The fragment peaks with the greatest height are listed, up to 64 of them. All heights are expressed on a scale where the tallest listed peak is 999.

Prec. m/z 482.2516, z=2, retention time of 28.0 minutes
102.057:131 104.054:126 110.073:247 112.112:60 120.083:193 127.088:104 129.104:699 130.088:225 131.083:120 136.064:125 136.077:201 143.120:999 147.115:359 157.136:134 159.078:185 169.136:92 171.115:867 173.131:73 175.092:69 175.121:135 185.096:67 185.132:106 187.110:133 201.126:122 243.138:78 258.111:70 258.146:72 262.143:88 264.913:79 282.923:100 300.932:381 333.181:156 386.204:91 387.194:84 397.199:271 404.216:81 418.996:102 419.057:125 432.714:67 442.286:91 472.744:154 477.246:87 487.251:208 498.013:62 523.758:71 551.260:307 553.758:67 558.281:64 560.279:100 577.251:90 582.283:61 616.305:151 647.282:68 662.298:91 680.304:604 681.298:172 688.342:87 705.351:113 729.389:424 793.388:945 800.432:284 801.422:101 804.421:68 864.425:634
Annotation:
y_1 +K 147.115
y_3 +QE 404.216
y_4 +M(+15.99) 551.260
y_5 +E 680.304
y_6 +L 793.388
y_6++ 397.199
y_7 +A 864.425
y_7++ 432.714
b_2 +VA 171.115
b_5 +LEM(+15.99) 560.279
b_6 +Q 688.342
y_1-H2O 129.104
y_1-NH3 130.088
y_2-H2O 258.146
y_3-H2O 386.204
y_3-NH3 387.194
y_5-CH4SO 616.305
y_5-H2O 662.298
y_6-CH4SO 729.389
y_7-CH4SO 800.432
a_2 143.120
int(AL-CO) 157.136
int(AL) 185.132
int(LE) 243.138
int(QE) 258.111
imm(E) 102.057
imm(M) 104.054
Candidate: VALEM(+15.99)QEK
ID confidence: 99%
Other contenders: -
PTMs: oxidation on M5
Precursor mass error: +14.9 ppm
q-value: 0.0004
Residues whose order the peaks leave open: none

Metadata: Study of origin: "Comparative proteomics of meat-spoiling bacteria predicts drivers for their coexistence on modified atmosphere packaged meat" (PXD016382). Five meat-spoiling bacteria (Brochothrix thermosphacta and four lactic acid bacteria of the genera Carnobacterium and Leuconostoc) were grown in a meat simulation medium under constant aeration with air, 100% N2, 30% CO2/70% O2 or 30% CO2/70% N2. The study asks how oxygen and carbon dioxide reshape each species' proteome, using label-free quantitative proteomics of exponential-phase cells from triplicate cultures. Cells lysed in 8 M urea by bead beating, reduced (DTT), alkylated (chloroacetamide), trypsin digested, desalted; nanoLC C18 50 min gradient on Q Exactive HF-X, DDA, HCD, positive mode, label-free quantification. Sample conditions: material: bacterial cells; medium: meat simulation medium; time: exponential growth phase. For digestion, trypsin was used. Instrument: Q Exactive HF-X; fragmentation: HCD.